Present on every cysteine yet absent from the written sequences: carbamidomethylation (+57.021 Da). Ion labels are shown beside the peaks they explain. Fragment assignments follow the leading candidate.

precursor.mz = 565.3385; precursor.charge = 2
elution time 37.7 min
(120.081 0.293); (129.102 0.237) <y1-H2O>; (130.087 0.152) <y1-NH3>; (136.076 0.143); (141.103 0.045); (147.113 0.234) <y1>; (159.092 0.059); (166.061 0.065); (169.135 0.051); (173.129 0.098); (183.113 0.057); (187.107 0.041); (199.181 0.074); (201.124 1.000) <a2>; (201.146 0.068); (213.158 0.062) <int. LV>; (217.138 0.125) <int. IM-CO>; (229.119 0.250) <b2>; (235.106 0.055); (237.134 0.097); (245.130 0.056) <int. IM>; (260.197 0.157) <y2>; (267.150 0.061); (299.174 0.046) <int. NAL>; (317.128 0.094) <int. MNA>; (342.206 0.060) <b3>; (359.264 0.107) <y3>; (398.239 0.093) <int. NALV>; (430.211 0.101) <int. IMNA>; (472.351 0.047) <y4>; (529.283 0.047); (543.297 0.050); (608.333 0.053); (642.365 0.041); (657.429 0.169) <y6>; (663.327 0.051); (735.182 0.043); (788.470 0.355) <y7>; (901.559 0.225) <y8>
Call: DIIMNALVLK 99%
Precursor mass error: +4.2 ppm
Intensity explained: 71%
Backbone bonds with an ion: 7 of 9
Neutral mass: 1128.662 Da
Stretches of unproven order: D1-I2, N5-A6

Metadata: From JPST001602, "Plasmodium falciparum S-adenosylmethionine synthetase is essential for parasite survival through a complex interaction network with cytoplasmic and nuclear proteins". Experimental condition: organism: Plasmodium falciparum; strain: NF54; extract: streptavidin pull-down of biotinylated proteins; method: nanoLC-MS/MS Orbitrap Exploris 480 DDA positive mode. Proteolytic enzyme: trypsin. The fragmentation method was HCD.